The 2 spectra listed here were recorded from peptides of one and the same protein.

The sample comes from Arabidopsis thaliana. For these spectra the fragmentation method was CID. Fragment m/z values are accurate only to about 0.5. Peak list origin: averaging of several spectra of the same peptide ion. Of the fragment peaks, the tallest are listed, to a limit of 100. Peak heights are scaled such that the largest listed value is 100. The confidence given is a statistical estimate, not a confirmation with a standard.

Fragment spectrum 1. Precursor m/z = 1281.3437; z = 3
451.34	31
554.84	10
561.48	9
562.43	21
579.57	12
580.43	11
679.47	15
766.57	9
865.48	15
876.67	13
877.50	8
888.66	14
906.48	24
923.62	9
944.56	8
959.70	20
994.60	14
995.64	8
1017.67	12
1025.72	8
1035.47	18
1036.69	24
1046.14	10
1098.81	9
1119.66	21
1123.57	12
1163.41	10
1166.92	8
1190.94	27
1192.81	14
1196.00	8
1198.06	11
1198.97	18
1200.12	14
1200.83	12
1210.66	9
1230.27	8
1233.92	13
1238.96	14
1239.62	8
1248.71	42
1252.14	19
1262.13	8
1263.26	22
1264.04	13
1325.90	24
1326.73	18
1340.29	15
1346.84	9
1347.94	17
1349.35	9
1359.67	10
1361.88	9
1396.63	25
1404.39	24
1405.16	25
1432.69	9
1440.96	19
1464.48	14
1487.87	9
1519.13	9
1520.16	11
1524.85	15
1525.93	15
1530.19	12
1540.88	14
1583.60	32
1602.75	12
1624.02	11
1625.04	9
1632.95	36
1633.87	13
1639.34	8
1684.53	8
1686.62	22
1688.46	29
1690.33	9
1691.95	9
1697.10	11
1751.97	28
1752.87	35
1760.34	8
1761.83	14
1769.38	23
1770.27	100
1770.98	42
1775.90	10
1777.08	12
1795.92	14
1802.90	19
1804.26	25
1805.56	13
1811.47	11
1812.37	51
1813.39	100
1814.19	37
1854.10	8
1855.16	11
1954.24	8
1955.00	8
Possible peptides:
  [+304.2054]-FNISVEESDAQNITTIQEAADLIEDLVQK[+304.2054] (confident)
Interpreted peaks: 451.34 (y1); 561.48 (y2-H2O); 562.43 (y2-NH3 or b7++); 579.57 (y2); 679.47 (b3); 766.57 (b4); 865.48 (b5); 888.66 (y13++ or y5-H2O); 906.48 (y5); 994.60 (b6); 1017.67 (y6-H2O); 1035.47 (y6); 1046.14 (y16++); 1123.57 (b7); 1198.06 (b19++); 1210.66 (b8); 1233.92 (b20++); 1347.94 (b22++); 1396.63 (b10); 1404.39 (b23++); 1524.85 (b11); 1525.93 (b11 isotope); 1639.34 (y27++); 1751.97 (b13); 1752.87 (b13 isotope); 1775.90 (y13); 1777.08 (y13 isotope)

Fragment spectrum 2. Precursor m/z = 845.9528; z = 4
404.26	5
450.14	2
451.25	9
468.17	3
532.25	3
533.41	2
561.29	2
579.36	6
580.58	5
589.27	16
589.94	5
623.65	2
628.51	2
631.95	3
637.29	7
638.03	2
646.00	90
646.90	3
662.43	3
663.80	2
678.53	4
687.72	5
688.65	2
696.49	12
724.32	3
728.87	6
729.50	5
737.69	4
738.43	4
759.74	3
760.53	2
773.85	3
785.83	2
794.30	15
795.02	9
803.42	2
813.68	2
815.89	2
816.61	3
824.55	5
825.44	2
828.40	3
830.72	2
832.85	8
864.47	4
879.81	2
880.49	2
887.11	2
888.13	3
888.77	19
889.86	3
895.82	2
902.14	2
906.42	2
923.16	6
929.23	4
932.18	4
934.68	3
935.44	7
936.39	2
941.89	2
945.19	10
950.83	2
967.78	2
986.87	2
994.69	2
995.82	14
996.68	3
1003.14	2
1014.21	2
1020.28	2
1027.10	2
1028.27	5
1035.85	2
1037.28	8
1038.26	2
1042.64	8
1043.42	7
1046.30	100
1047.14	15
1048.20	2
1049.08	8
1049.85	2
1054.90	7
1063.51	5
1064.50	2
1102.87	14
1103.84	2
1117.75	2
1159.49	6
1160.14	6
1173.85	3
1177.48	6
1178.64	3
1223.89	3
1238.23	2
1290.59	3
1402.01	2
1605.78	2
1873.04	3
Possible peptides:
  [+304.2054]-VEESDAQNITTIQEAADLIEDLVQK[+304.2054] (confident)
Interpreted peaks: 404.26 (b1); 451.25 (y1); 579.36 (y2); 589.27 (b8++); 646.00 (b9++); 662.43 (b3); 678.53 (y3); 696.49 (b10++); 794.30 (b12-H2O++); 824.55 (y12++); 864.47 (b5); 888.77 (y13++); 932.18 (b14++); 935.44 (b6); 936.39 (b6 isotope); 945.19 (y14++); 995.82 (y15++); 1046.30 (y16++); 1063.51 (b7); 1064.50 (b7 isotope); 1102.87 (y17++); 1177.48 (b8); 1178.64 (b8 isotope); 1223.89 (y19++); 1290.59 (b9); 1605.78 (b12)

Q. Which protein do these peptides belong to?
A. Acyl carrier protein 4, chloroplastic (ACP4, Q9SW21).

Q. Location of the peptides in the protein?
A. FNISVEESDAQNITTIQEAADLIEDLVQK (102-130), VEESDAQNITTIQEAADLIEDLVQK (106-130).

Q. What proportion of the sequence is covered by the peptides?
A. 29 of the 137 residues, or 21%.